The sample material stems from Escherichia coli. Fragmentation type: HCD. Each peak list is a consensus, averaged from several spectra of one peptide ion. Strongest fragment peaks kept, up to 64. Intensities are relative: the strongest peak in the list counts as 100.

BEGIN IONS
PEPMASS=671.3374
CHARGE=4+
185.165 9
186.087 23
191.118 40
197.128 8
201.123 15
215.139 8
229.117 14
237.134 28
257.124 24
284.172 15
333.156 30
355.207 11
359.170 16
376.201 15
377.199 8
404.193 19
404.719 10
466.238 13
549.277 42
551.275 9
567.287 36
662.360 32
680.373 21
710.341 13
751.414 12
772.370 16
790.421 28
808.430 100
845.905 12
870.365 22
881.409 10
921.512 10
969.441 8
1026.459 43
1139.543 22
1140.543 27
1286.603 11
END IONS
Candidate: VHSAATIAGIAFAN(deam)AFLGVC(cam)HSMAHK (firm)
Modified residues: deamidation on N14 and carbamidomethylation on C20; Elemental formula: C119H184N34O33S2; Calculated mass: 2681.3206 Da; Protein match: Bifunctional aldehyde-alcohol dehydrogenase AdhE (adhE, P0A9Q7); Organism: Escherichia coli
Marked peaks: {"197.128": "internal-TI-H2O", "215.139": "internal-TI", "237.134": "b2", "284.172": "y2", "355.207": "y3", "376.201": "b8^2", "377.199": "b4-H2O", "404.719": "b9^2", "466.238": "b5", "549.277": "b6-H2O", "567.287": "b6", "662.360": "b7-H2O", "680.373": "b7", "710.341": "y6", "751.414": "b8", "790.421": "b9-H2O", "808.430": "b9", "845.905": "y15^2", "870.365": "y7", "881.409": "y16^2", "921.512": "b10", "969.441": "y8", "1026.459": "y9", "1139.543": "y10", "1140.543": "y10 M+1", "1286.603": "y11"}